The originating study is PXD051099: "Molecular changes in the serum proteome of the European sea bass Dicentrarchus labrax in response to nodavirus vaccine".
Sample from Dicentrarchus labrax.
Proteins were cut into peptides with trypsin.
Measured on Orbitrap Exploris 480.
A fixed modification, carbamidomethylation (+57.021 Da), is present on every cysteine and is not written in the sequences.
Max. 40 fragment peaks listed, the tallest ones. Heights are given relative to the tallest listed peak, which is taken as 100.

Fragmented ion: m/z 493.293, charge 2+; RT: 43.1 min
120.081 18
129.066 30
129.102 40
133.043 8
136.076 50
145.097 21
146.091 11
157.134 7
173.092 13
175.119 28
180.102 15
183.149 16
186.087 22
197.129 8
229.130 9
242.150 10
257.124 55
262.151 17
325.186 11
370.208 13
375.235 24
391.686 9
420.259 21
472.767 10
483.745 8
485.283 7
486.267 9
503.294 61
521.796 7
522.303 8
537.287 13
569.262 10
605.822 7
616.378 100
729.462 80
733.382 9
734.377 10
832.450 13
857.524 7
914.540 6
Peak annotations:
| m/z | ion |
|---|---|
| 175.119 | y1 |
| 503.294 | y5 |
| 616.378 | y6 |
| 729.462 | y7 |
| 857.524 | y8 |
| 257.124 | b2 |
| 370.208 | b3 |
| 485.283 | y5-H2O |
| 486.267 | y5-NH3 |
| 420.259 | y8-H2O^2+ |
| 229.130 | a2 |
| 242.150 | internal QL |
Best hit: QQLLITGGR (confidence 0.99)
PTMs: none; Share of listed intensity explained: 49%; Bond coverage: 5 of 8; Precursor neutral mass: 984.571 Da; Residues whose order the peaks leave open: I5-G8